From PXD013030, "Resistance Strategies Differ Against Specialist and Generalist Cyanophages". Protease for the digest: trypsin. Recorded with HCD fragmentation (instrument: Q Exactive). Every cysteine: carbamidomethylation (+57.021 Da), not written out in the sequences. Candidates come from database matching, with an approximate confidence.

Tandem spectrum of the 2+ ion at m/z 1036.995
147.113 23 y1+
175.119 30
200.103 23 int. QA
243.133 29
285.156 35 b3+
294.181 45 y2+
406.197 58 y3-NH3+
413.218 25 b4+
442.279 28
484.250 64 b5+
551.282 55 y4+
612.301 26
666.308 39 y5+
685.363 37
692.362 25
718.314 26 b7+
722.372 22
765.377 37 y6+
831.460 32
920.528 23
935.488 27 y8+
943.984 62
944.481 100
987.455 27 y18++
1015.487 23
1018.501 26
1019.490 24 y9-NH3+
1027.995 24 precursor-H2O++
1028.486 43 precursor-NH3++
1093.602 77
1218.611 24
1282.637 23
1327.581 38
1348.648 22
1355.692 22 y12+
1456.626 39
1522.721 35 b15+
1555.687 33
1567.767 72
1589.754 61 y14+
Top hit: VGQQAPDFTATAVVDQEFK and a sodium ion in place of a proton (+21.982 Da), position not fixed by the fragments
Chance of being right: 0.90